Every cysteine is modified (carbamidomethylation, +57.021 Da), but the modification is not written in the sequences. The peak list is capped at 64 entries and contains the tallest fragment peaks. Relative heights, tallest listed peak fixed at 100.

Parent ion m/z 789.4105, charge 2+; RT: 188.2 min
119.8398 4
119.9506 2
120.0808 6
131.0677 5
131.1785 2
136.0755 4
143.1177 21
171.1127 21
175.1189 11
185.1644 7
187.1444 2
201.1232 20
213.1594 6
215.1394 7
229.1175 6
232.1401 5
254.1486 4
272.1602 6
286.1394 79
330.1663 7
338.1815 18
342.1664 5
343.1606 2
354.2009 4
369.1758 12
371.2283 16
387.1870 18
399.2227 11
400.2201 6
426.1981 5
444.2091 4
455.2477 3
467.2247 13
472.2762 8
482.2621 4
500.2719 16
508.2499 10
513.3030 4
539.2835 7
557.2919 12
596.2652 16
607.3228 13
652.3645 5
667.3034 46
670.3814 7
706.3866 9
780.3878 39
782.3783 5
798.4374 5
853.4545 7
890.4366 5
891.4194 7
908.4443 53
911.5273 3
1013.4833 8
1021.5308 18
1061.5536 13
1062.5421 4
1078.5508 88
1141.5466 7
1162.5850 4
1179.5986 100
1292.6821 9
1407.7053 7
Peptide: GLDLTGLQIAEEYR (prob. 50%); alternatively GLDITGLQIAEEYR (prob. 50%)
Measured neutral mass: 1576.806 Da
Peaks accounted for, taking the likeliest candidate:
136.0755 Y immonium
143.1177 a2
171.1127 b2
175.1189 y1
187.1444 internal-LT-CO
201.1232 internal-LD-CO
215.1394 internal-LT
229.1175 internal-LD
254.1486 internal-LTG-H2O
272.1602 internal-LTG
286.1394 b3
330.1663 internal-DLT
338.1815 y2
371.2283 a4
387.1870 internal-DLTG
399.2227 b4
400.2201 internal-TGLQ
467.2247 y3
472.2762 a5
482.2621 b5-H2O
500.2719 b5
539.2835 b6-H2O
557.2919 b6
596.2652 y4
652.3645 b7-H2O
667.3034 y5
670.3814 b7
780.3878 y6
798.4374 b8
890.4366 y7-H2O
891.4194 y7-NH3
908.4443 y7
1021.5308 y8
1078.5508 y9
1179.5986 y10
1292.6821 y11
1407.7053 y12
Probably mixed in: IVGYDAYTQSQGACFVVFEGR/3 at m/z 789.71, with b2 213.1594, y2 232.1401, y4 508.2499, y5 607.3228, y6 706.3866, y7 853.4545, y8 1013.4833, y10 1141.5466

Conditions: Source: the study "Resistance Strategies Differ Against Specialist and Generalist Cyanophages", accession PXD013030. Experimental condition: organism: Synechococcus; treatment: uninfected. The protease used was trypsin. Instrument = Q Exactive; fragmentation = HCD.